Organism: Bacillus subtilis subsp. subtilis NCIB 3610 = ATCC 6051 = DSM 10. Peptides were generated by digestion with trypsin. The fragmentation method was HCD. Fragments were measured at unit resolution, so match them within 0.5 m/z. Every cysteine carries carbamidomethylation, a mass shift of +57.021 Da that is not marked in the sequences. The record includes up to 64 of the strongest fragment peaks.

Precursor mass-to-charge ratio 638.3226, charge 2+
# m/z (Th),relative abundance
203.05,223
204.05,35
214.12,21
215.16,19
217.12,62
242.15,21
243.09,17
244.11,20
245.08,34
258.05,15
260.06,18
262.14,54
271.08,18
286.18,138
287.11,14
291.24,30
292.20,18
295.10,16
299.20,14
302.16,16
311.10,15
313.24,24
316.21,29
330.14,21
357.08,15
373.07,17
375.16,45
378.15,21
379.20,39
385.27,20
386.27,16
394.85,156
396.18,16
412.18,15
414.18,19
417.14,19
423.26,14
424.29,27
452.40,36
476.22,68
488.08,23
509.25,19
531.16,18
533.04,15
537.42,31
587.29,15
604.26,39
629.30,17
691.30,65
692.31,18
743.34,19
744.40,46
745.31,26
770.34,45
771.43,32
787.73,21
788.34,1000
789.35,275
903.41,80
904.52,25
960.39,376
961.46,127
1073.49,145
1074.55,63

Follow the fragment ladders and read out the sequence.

The 2+ precursor ion, m/z 638.3226, has neutral mass 1274.631 Da.

Starting from water plus a proton (19.018), the y series reads from the C-terminus:
y2 262.14: +243.12 = a gap consistent with D + K/Q, or E + N, or G + W, or R + S
y3 375.16: +113.02 = L/I
y4 476.22: +101.06 = T
y5 604.26: +128.04 = K/Q
y6 691.30: +87.04 = S
y7 788.34: +97.04 = P
y8 903.41: +115.07 = D
y9 960.39: +56.98 = G
y10 1073.49: +113.10 = L/I
Taking the last y ion from MH+ leaves 202.15 = a gap consistent with A + M, or D + S, or T + T

b ions, from the N-terminus, starting at a proton (1.007):
b2 203.05: +202.04 = a gap consistent with A + M, or D + S, or T + T
b3 316.21: +113.16 = L/I
b5 488.08: +171.87 = a gap consistent with A + T, or D + G

Putting the steps together: [202.04]LGDPS(K/Q)TL[243.12]. This is not a full sequence. Each L may be isoleucine.

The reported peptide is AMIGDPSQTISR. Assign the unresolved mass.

AM accounts for the 202.04 gap (calc. 202.078).
SR accounts for the 243.12 gap (calc. 243.133).
The whole peptide comes to 1274.629 Da, against 1274.631 measured.

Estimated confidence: confident
Peak annotations: 262.14 y2 +SR, 375.16 y3 +I, 476.22 y4 +T, 604.26 y5 +Q, 691.30 y6 +S, 788.34 y7 +P, 394.85 y7²⁺, 903.41 y8 +D, 452.40 y8²⁺, 960.39 y9 +G, 1073.49 y10 +I, 537.42 y10²⁺, 203.05 b2 +AM, 316.21 b3 +I, 488.08 b5 +GD, 244.11 y2-H2O, 245.08 y2-NH3, 770.34 y7-H2O, 692.31 y6+i, 789.35 y7+i, 904.52 y8+i, 961.46 y9+i, 1074.55 y10+i